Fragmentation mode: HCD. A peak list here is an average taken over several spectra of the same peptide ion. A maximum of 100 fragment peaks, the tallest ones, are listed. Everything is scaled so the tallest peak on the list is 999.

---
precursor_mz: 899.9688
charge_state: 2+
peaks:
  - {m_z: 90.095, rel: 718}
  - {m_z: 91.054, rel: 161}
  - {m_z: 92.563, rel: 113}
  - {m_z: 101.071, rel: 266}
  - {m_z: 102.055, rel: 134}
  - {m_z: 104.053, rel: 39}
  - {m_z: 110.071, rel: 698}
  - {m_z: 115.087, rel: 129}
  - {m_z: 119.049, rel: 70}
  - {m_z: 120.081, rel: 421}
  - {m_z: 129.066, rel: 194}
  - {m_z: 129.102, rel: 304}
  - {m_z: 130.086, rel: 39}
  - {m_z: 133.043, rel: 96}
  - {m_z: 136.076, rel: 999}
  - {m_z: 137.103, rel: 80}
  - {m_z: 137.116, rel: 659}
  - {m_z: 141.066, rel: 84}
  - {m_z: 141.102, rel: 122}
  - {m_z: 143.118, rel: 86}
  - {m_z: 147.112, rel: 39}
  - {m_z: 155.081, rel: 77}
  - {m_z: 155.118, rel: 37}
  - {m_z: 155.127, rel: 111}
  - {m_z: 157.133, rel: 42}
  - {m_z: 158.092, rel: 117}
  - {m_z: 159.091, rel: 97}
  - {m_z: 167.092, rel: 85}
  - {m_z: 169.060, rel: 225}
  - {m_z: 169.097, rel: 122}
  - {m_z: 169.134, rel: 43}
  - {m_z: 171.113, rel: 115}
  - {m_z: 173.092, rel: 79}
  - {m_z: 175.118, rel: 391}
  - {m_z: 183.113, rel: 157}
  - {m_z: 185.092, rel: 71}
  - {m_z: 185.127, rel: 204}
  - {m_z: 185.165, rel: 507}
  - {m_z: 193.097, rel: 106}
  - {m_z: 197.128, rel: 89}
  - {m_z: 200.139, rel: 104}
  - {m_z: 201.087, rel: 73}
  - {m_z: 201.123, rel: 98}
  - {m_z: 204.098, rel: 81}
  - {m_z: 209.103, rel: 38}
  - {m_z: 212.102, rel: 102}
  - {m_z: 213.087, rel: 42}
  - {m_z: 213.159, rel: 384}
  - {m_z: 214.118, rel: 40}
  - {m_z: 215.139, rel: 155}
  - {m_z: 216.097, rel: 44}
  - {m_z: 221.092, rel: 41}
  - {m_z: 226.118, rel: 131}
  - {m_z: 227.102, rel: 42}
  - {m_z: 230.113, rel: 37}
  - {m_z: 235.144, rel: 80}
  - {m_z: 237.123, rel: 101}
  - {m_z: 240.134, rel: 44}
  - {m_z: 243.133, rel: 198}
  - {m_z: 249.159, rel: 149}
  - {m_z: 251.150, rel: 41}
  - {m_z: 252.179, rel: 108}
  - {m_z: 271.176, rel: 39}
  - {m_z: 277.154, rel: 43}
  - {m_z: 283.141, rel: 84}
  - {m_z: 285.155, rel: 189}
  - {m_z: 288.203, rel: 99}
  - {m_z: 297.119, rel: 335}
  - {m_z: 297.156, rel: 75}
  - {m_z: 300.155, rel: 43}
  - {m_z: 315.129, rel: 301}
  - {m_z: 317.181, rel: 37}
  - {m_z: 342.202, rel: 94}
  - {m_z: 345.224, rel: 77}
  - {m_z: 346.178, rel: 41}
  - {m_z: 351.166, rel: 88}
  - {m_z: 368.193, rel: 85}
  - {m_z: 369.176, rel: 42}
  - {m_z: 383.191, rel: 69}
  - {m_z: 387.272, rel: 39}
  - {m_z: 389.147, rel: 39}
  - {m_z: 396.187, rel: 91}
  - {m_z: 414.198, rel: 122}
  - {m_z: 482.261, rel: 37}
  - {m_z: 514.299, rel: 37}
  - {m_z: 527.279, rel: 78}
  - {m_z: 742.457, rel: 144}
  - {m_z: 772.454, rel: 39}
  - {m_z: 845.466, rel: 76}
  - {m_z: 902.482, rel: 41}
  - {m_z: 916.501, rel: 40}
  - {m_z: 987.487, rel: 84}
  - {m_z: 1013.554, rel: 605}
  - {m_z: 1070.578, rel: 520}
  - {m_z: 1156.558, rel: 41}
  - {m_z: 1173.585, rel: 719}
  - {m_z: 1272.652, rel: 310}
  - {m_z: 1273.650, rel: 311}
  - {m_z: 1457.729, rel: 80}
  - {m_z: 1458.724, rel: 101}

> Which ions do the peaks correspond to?
  175.118 y1 +R
  288.203 y2 +L
  387.272 y3 +V
  742.457 y7
  845.466 y8 +C
  916.501 y9 +A
  1013.554 y10 +P
  1173.585 y11 +C[+57.0215]
  1272.652 y12 +V
  1457.729 y14 +GQ
  213.159 b2 +VL
  342.202 b3 +E
  527.279 b5 +GQ
  158.092 y1-NH3
  271.176 y2-NH3
  1156.558 y11-NH3
  185.165 a2
  285.155 internal GQV
  297.119 internal EGQ-H2O
  300.155 internal LEG
  315.129 internal EGQ
  414.198 internal EGQV
  101.071 Imm-Q
  102.055 Imm-E
  133.043 Imm-C(cam)
  1273.650 y12 isotope
  1458.724 y14 isotope

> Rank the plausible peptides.
VLEGQVC[+57.0215]PACGANLVLR
Conf.: 0.99

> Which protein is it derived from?
Uncharacterized protein YrdD (yrdD, P45771), residues 58 to 74.

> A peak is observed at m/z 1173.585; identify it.
At m/z 1173.585: y11, corresponding to the last 11 residues (CPACGANLVLR), charge 1+.

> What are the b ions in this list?
b2, b3 and b5.